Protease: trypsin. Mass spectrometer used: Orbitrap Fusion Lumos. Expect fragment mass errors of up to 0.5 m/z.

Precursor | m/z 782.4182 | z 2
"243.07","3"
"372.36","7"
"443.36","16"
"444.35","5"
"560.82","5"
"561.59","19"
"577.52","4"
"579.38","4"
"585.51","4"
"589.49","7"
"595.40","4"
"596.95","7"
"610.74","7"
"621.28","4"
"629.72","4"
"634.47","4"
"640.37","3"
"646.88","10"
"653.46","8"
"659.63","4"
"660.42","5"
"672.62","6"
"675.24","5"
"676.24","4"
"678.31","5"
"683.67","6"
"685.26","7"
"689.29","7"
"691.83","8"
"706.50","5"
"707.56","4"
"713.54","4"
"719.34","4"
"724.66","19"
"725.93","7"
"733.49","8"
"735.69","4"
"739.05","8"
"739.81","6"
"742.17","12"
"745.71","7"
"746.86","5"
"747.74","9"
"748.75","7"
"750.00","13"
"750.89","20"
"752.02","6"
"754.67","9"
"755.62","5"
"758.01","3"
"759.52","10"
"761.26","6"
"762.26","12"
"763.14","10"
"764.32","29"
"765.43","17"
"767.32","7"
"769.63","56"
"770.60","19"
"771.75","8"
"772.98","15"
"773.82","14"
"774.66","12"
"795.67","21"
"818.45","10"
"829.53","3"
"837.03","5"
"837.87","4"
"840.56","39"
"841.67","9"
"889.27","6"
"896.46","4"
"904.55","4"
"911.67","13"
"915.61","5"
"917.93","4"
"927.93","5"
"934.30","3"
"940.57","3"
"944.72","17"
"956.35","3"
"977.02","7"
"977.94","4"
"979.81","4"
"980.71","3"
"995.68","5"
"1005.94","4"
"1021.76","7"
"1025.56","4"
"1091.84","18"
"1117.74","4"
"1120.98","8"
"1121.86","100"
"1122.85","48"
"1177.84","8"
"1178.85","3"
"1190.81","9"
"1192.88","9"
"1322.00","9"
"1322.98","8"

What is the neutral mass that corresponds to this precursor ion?
1562.822 Da, obtained as 2 × (m/z − 1.00728).

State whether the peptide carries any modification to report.
No.

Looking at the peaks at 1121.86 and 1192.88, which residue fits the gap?
For a gap of 71.02, the match is alanine (A), with residue mass 71.04.

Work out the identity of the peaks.
672.62 (y6), 769.63 (y7 +P), 840.56 (y8 +A), 911.67 (y9 +A), 1121.86 (y11 +PL), 561.59 (y11^2), 1192.88 (y12 +A), 1322.00 (y13 +E), 372.36 (b3 +IEE), 443.36 (b4 +A), 653.46 (b6 +PL), 724.66 (b7 +A), 795.67 (b8 +A), 706.50 (b7-18), 770.60 (y7 isotope), 841.67 (y8 isotope), 1122.85 (y11 isotope), 1322.98 (y13 isotope)

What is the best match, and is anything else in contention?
{"IEEAPLAAPIDEAPK": "99%"}